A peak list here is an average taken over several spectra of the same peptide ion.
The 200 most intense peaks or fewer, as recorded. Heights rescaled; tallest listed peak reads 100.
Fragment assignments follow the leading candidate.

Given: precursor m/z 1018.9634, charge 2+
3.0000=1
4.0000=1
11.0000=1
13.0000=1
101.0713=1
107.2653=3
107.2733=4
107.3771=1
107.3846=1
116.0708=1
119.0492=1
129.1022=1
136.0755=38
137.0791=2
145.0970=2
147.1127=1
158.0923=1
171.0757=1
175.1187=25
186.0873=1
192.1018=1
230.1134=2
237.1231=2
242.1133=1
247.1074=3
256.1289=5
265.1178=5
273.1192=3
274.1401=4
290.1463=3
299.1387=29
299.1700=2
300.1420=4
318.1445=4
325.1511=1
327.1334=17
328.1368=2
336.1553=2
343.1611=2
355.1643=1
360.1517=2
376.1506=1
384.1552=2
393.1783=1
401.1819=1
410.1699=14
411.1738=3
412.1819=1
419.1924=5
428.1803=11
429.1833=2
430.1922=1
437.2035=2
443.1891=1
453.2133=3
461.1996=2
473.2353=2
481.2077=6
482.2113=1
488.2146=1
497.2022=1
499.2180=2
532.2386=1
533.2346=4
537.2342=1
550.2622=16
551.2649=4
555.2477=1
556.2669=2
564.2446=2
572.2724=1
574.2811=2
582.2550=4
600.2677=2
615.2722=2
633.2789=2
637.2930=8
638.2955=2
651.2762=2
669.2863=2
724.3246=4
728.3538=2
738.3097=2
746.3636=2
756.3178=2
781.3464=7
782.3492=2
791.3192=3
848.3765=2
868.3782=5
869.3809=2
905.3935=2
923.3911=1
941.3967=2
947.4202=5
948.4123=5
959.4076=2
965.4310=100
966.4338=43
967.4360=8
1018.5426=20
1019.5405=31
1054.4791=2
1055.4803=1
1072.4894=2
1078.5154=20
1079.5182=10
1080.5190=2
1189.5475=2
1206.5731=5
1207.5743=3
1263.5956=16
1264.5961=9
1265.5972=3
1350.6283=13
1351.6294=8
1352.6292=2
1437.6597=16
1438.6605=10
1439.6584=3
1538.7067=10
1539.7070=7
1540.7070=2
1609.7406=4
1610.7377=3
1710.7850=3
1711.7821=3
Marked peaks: y1 at 175.1187; y2 at 290.1463; y3 at 453.2133; y4 at 550.2622; y5 at 637.2930; y6 at 724.3246; y7 at 781.3464; y8 at 868.3782; y9 at 965.4310; y10 at 1078.5154; y11 at 1206.5731; y12 at 1263.5956; y13 at 1350.6283; y14 at 1437.6597; y15 at 1538.7067; y16 at 1609.7406; y17 at 1710.7850; b2 at 327.1334; b3 at 428.1803; b4 at 499.2180; b5 at 600.2677; b9 at 959.4076; b10 at 1072.4894; y1-NH3 at 158.0923; y2-NH3 at 273.1192; y4-NH3 at 533.2346; y9-H2O at 947.4202; y11-NH3 at 1189.5475; b3-H2O at 410.1699; b4-H2O at 481.2077; b5-H2O at 582.2550; b6-H2O at 669.2863; b7-H2O at 756.3178; b9-H2O at 941.3967; b10-H2O at 1054.4791; a2 at 299.1387; a5 at 572.2724; int(GQ) at 186.0873; int(YT-CO) at 237.1231; int(PSG) at 242.1133; int(YT-H2O) at 247.1074; int(TAT-H2O) at 256.1289; int(YT) at 265.1178; int(TAT) at 274.1401; int(GQL) at 299.1700; int(YTA-H2O) at 318.1445; int(YTA) at 336.1553; int(SSGQ) at 360.1517; int(PYD) at 376.1506; int(YTAT) at 437.2035; immonium Q at 101.0713; immonium Y at 136.0755; immonium Y 13C at 137.0791; a2 13C at 300.1420; b2 13C at 328.1368; b3-H2O 13C at 411.1738; b3-H2O 13C2 at 412.1819; b3 13C at 429.1833; b3 13C2 at 430.1922; b4-H2O 13C at 482.2113; y4 13C at 551.2649; y5 13C at 638.2955; y7 13C at 782.3492; y8 13C at 869.3809; y9-H2O 13C at 948.4123; y9 13C at 966.4338; y9 13C2 at 967.4360; b10-H2O 13C at 1055.4803; y10 13C at 1079.5182; y10 13C2 at 1080.5190; y11 13C at 1207.5743; y12 13C at 1264.5961; y12 13C2 at 1265.5972; y13 13C at 1351.6294; y13 13C2 at 1352.6292; y14 13C at 1438.6605; y14 13C2 at 1439.6584; y15 13C at 1539.7070; y15 13C2 at 1540.7070; y16 13C at 1610.7377; y17 13C at 1711.7821
Top candidate: YYTATSSGQLPSGSSPYDR
Certainty: secure
Chemical formula: C88H129N23O33 | Theoretical neutral mass: 2035.9123 Da | Matched intensity: 83% | Protein: Fe(3+) dicitrate transport protein FecA (fecA, P13036) | Species: Escherichia coli

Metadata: Sample species: Escherichia coli. Peptides were fragmented with HCD.